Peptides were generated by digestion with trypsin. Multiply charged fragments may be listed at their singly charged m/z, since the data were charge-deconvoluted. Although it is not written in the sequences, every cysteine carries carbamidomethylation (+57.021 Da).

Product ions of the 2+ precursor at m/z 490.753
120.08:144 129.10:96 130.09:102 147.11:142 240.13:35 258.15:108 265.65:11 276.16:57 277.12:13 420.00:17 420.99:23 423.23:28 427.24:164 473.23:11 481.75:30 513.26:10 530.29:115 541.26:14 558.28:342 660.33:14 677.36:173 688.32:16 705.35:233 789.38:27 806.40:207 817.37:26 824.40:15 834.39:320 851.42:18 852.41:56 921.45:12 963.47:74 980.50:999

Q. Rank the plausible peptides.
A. RGVNMFEK
Confidence: 0.99
Runners-up: none

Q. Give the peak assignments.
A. 147.11 is y1; 276.16 is y2; 423.23 is y3; 824.40 is y7; 427.24 is b4; 558.28 is b5; 705.35 is b6; 834.39 is b7; 129.10 is y1-H2O; 130.09 is y1-NH3; 258.15 is y2-H2O; 541.26 is b5-NH3; 688.32 is b6-NH3; 817.37 is b7-NH3; 530.29 is a5; 677.36 is a6; 806.40 is a7; 481.75 is p-H2O 2+; 980.50 is p; 277.12 is int(FE); 120.08 is imm. F

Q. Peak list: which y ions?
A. y1, y2, y3 and y7.

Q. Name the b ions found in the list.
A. b4, b5, b6 and b7.

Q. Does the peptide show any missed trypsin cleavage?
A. Missed sites: 1, after R1.

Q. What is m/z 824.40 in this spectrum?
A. m/z 824.40 is identified as y7, representing the last 7 residues (GVNMFEK), charge 1+.